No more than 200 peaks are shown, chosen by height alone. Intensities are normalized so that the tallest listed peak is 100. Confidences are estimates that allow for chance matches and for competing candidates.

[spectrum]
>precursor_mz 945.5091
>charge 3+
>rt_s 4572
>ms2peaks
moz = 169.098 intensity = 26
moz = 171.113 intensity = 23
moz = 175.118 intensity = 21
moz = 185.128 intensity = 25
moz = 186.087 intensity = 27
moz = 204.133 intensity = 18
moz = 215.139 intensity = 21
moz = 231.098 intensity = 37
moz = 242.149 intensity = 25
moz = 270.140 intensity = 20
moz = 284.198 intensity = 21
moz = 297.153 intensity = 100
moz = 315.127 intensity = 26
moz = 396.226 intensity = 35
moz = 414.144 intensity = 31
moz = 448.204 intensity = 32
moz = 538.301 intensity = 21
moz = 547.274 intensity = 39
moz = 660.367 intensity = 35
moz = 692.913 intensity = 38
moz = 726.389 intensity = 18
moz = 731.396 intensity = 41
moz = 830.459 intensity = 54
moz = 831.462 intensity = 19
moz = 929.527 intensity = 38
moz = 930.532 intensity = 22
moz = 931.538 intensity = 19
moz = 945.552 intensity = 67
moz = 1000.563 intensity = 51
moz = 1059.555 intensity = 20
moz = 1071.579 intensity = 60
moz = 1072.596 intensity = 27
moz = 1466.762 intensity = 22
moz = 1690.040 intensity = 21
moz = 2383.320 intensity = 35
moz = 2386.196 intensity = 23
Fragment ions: 204.133 y2 +GK, 448.204 y4 +DE, 547.274 y5 +V, 660.367 y6 +L, 731.396 y7 +A, 830.459 y8 +V, 929.527 y9 +V, 1000.563 y10 +A, 186.087 b2 +AN, 315.127 b3 +E, 726.389 b8, 242.149 internal AGI, 284.198 internal IGL, 297.153 internal PAQ, 396.226 internal PAQV, 538.301 internal PAQVAA, 831.462 y8 M+1, 930.532 y9 M+1, 931.538 y9 M+2
Assignment: ANEAGIGLDELAITPAQVAAVVALVDEGK (prob. 90%)
Mods: none
Elemental formula: C124H208N32O43
Monoisotopic mass: 2833.5073 Da
Matched intensity: 55%
Bonds covered: 11 of 28
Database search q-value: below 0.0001
Order not fixed by the main ion series: A1-N2, A4-L8, D9-A19, D26-E27, G28-K29

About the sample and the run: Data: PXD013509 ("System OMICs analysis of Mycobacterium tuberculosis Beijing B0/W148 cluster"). Sample organism: Mycobacterium tuberculosis. Sample conditions: material: cells; medium: Middlebrook 7H9 with OADC; extract: whole-cell lysate, in-gel trypsin digest. The digestion used trypsin. For these measurements the instrument was Q Exactive.